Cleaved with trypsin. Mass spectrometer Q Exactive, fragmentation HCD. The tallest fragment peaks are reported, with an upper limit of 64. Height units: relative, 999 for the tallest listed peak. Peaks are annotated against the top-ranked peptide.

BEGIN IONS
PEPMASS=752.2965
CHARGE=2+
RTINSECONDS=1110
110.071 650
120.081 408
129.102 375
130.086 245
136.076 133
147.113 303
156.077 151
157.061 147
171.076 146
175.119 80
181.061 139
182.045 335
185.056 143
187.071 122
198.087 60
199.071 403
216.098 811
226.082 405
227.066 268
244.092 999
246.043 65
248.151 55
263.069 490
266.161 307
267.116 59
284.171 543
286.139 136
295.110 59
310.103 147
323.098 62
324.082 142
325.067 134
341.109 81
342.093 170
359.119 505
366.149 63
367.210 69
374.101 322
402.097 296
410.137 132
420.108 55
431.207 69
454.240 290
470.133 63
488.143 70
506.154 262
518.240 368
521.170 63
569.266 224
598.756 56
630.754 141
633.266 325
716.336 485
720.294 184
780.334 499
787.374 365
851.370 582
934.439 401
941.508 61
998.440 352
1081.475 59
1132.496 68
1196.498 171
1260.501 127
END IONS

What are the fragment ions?
147.113 -> y1 +K; 284.171 -> y2 +H; 431.207 -> y3 +M[+15.9949]; 518.240 -> y4 +S; 633.266 -> y5 +D; 780.334 -> y6 +F; 851.370 -> y7 +A; 998.440 -> y8 +F; 1260.501 -> y10 +DM[+15.9949]; 630.754 -> y10++; 244.092 -> b2 +NE; 359.119 -> b3 +D; 506.154 -> b4 +M[+15.9949]; 129.102 -> y1-H2O; 130.086 -> y1-NH3; 266.161 -> y2-H2O; 367.210 -> y3-CH4SO; 454.240 -> y4-CH4SO; 569.266 -> y5-CH4SO; 716.336 -> y6-CH4SO; 787.374 -> y7-CH4SO; 934.439 -> y8-CH4SO; 1081.475 -> y9-CH4SO; 1196.498 -> y10-CH4SO; 598.756 -> y10-CH4SO++; 226.082 -> b2-H2O; 227.066 -> b2-NH3; 341.109 -> b3-H2O; 342.093 -> b3-NH3; 488.143 -> b4-H2O; 216.098 -> a2; 720.294 -> p-CH4SO++; 263.069 -> internal DM[+15.9949]; 267.116 -> internal M[+15.9949]F-CO; 295.110 -> internal M[+15.9949]F; 366.149 -> internal M[+15.9949]FA; 410.137 -> internal DM[+15.9949]F; 110.071 -> immonium H; 120.081 -> immonium F

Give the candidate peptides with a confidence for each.
NEDM[+15.9949]FAFDSM[+15.9949]HK (confident)

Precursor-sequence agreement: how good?
The calculated m/z is 752.2976, so the error is -1.4 ppm.

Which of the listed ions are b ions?
b2, b3 and b4.

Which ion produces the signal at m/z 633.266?
m/z 633.266 is assigned as y5, that is, the last 5 residues (DSMHK), charge 1+.

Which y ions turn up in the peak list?
y1, y2, y3, y4, y5, y6, y7, y8 and y10.